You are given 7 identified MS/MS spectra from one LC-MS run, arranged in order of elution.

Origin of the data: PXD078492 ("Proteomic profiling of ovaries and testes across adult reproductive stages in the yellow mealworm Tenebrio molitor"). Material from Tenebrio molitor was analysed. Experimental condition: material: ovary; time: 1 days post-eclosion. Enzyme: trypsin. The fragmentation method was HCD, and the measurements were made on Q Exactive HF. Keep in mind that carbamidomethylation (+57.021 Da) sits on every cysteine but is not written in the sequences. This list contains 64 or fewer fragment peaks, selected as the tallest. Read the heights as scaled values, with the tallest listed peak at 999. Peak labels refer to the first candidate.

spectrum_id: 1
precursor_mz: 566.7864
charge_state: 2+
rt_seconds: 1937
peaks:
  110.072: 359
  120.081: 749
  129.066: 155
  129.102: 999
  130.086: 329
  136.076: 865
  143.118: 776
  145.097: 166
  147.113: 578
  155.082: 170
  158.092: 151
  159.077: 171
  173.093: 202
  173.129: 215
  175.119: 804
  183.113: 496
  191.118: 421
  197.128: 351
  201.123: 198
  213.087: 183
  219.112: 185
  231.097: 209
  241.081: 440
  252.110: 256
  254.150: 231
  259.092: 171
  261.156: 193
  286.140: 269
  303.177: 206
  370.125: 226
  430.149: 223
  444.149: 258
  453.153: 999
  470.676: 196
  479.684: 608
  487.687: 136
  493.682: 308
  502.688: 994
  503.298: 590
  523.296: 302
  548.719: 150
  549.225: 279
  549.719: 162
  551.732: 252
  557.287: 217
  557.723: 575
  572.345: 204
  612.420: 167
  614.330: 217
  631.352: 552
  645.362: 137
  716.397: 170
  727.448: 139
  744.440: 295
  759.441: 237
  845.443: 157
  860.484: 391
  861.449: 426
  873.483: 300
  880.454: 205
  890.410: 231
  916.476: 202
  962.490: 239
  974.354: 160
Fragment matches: 158.092 (y1-NH3+); 175.119 (y1+); 231.097 (a2+); 241.081 (b2-H2O+); 259.092 (b2+); 303.177 (y2+); 370.125 (b3-H2O+); 503.298 (y4+); 557.287 (precursor-H2O++); 614.330 (y5-NH3+); 631.352 (y5+); 744.440 (y6+); 873.483 (y7+)
Possible identities:
#1 EEELQSIQR at M+1 (99%)
Formula: C46H78N14O19
Calculated monoisotopic mass: 1130.5568 Da

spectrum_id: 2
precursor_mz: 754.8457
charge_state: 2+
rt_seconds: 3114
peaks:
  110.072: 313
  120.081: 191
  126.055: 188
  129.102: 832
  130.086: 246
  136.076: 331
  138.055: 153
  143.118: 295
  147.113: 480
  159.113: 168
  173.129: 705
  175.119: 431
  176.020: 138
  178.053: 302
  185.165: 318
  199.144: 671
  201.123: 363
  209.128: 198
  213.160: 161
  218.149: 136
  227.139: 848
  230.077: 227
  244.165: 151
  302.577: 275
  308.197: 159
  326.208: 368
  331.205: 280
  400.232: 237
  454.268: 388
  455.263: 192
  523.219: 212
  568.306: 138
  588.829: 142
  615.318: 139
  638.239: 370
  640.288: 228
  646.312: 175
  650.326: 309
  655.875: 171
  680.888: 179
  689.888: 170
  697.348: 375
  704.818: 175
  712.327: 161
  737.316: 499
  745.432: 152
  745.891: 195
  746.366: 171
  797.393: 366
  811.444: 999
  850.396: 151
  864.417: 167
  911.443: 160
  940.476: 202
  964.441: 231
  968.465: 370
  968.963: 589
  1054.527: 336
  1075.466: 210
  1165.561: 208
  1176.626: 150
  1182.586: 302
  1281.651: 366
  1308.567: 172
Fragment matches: 129.102 (y1-H2O+); 130.086 (y1-NH3+); 147.113 (y1+); 173.129 (a2+); 201.123 (b2+); 455.263 (int QNLV); 523.219 (y4+); 638.239 (y5+); 737.316 (y6+); 850.396 (y7+); 964.441 (y8+); 968.465 (b9-H2O+); 1075.466 (y9-NH3+); 1308.567 (y11+)
Possible identities:
#1 SLSEQNLVDCSEK (99%)
Formula: C60H101N17O26S
Calculated monoisotopic mass: 1507.6824 Da
Specificity: one end was not made by the enzyme

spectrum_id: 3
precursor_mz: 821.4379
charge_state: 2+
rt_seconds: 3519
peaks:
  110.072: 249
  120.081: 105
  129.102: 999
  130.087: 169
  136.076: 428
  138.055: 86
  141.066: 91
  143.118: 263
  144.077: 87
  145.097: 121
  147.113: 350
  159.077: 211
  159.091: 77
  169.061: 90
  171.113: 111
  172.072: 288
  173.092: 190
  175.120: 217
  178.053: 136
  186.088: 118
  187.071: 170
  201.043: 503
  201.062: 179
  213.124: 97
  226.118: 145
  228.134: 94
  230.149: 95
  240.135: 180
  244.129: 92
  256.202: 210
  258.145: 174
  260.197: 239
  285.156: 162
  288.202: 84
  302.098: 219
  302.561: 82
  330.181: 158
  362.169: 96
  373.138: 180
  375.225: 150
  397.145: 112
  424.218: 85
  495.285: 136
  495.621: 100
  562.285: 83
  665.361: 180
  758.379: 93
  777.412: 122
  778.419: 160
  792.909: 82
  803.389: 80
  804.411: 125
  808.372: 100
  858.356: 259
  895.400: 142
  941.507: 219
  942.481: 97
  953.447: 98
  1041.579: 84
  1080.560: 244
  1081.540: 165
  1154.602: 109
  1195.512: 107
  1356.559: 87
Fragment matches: 129.102 (y1-H2O+); 130.087 (y1-NH3+); 136.076 (imm Y); 145.097 (a2+); 147.113 (y1+); 173.092 (b2+); 226.118 (b3-H2O+); 244.129 (b3+); 260.197 (y2+); 665.361 (y6+); 941.507 (y8+)
Possible identities:
#1 TAADKNVYIGQGYLK at M+1 (99%)
Formula: C74H117N19O23
Calculated monoisotopic mass: 1639.8570 Da

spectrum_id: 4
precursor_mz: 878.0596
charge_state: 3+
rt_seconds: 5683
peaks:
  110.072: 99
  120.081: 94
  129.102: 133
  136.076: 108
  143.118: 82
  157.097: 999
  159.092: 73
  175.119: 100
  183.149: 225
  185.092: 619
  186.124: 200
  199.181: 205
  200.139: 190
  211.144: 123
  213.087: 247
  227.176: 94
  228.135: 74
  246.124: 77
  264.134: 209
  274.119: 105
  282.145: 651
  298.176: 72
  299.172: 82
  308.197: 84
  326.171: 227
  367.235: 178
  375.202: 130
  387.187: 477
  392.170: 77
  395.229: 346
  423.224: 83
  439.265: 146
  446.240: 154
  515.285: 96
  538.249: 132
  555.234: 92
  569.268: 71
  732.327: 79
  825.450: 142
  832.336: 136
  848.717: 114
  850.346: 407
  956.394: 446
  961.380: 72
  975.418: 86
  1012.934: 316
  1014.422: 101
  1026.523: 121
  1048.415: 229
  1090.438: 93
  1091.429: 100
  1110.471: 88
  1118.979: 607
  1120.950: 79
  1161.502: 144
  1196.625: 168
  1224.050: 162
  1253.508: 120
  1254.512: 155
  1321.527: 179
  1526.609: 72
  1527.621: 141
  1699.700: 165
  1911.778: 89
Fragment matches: 110.072 (imm H); 136.076 (imm Y); 157.097 (a2+); 175.119 (y1+); 183.149 (int PL-CO); 185.092 (b2+); 211.144 (int PL); 213.087 (int PD); 264.134 (b3-H2O+); 282.145 (b3+); 308.197 (int PPL); 326.171 (int LPD); 367.235 (a4+); 392.170 (y3+); 395.229 (b4+); 423.224 (int PLPD); 538.249 (int PDLPD); 555.234 (y4+); 832.336 (y6+); 848.717 (y22+++); 850.346 (y14++); 956.394 (y16++); 961.380 (y7+); 1012.934 (y17++); 1048.415 (y8+); 1110.471 (y19-NH3++); 1118.979 (y19++); 1161.502 (y9+); 1224.050 (y21++); 1321.527 (y10+); 1527.621 (y12-H2O+); 1699.700 (y14+); 1911.778 (y16+)
Possible identities:
#1 SPPLPDLPDGPSHCLSENYYCGR at M+1 (99%)
Formula: C113H167N31O38S2
Calculated monoisotopic mass: 2630.1530 Da

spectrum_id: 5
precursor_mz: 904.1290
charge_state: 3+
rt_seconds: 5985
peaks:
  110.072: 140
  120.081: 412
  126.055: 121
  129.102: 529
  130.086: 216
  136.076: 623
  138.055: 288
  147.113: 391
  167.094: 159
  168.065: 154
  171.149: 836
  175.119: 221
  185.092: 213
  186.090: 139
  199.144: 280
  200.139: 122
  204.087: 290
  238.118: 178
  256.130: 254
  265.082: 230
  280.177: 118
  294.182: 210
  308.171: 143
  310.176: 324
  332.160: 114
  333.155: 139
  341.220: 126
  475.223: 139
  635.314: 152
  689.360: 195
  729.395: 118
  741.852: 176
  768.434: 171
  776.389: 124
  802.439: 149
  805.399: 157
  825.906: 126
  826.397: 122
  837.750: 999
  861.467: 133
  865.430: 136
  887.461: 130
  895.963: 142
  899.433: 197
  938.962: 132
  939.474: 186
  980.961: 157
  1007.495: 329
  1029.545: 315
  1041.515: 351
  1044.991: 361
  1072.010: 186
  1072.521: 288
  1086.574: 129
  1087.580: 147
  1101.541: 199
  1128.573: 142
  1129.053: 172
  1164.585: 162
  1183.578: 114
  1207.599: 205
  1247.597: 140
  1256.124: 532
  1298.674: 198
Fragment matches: 110.072 (imm H); 120.081 (imm F); 129.102 (y1-H2O+); 130.086 (y1-NH3+); 136.076 (imm Y); 147.113 (y1+); 171.149 (a2+); 199.144 (b2+); 238.118 (int PSA-H2O); 256.130 (int PSA); 310.176 (y2+); 635.314 (int PSALEH); 805.399 (y20+++); 837.750 (y21+++); 861.467 (y6+); 865.430 (y14++); 938.962 (y15++); 1007.495 (y16++); 1029.545 (y8+); 1072.010 (y17++); 1072.521 (y17++ isotope); 1128.573 (y18++); 1207.599 (y20++); 1247.597 (y21-NH3++); 1256.124 (y21++)
Possible identities:
#1 VVPSALEHFETAQRDPAFYQLYK at M+1 (99%)
Formula: C126H185N31O36
Calculated monoisotopic mass: 2708.3599 Da

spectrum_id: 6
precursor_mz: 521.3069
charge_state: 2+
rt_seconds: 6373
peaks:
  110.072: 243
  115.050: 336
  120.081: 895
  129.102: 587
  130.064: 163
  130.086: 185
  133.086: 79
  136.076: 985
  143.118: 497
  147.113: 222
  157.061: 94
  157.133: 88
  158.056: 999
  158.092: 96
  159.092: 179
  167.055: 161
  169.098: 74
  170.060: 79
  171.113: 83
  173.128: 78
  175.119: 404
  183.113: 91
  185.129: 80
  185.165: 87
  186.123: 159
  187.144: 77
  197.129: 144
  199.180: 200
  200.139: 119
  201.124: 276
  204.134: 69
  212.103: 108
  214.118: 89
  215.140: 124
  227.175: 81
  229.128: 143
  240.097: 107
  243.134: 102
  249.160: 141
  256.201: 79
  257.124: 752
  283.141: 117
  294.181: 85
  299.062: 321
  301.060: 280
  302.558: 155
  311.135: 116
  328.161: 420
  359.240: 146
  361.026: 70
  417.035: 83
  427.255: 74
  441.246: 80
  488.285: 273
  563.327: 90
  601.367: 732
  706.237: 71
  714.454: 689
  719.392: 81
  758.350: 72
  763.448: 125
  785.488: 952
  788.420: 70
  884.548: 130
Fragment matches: 143.118 (int VA-CO); 157.133 (int AI-CO); 158.056 (b1+); 158.092 (y1-NH3+); 171.113 (int VA); 175.119 (y1+); 185.129 (int AI); 199.180 (int IL-CO); 215.140 (int LE-CO); 227.175 (int IL); 229.128 (a2+); 240.097 (b2-NH3+); 243.134 (int LE); 257.124 (b2+); 311.135 (b3-NH3+); 328.161 (b3+); 359.240 (y3+); 427.255 (int AILE); 441.246 (b4+); 488.285 (y4+); 601.367 (y5+); 714.454 (y6+); 785.488 (y7+)
Possible identities:
#1 [Carbamyl]-NVAILEIAR (85%)
Formula: C45H80N14O14
Calculated monoisotopic mass: 1040.5978 Da

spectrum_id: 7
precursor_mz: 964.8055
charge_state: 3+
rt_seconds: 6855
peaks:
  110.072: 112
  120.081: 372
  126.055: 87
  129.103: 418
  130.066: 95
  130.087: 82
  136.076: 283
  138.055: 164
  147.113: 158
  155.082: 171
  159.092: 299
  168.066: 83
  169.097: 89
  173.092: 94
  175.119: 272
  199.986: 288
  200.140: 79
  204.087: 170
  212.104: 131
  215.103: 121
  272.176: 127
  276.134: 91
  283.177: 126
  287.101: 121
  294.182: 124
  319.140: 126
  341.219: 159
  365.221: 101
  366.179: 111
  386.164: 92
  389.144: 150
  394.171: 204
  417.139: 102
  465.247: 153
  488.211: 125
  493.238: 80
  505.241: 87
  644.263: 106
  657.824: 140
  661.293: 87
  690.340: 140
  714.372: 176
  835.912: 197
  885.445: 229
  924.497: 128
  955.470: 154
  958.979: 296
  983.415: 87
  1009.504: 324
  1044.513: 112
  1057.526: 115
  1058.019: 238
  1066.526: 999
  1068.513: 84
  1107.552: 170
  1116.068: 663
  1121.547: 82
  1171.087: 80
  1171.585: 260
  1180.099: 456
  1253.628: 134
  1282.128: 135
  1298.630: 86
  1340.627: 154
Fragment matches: 120.081 (imm F); 136.076 (imm Y); 175.119 (y1+); 215.103 (b2+); 276.134 (int FQ); 287.101 (int DNG); 319.140 (int NGF); 386.164 (b4+); 644.263 (b6-NH3+); 657.824 (y11++); 661.293 (b6+); 690.340 (y6+); 714.372 (y12++); 835.912 (y14++); 885.445 (y15++); 958.979 (y16++); 1009.504 (y17++); 1057.526 (y18-H2O++); 1058.019 (y18-NH3++); 1066.526 (y18++); 1107.552 (y19-NH3++); 1116.068 (y19++); 1171.087 (y20-H2O++); 1171.585 (y20-NH3++); 1180.099 (y20++); 1253.628 (y21++); 1282.128 (y22++)
Possible identities:
#1 VDNGFQVNTFVNEIGYTFRPSTTER at M+1 (99%)
Formula: C128H191N35O42
Calculated monoisotopic mass: 2890.3886 Da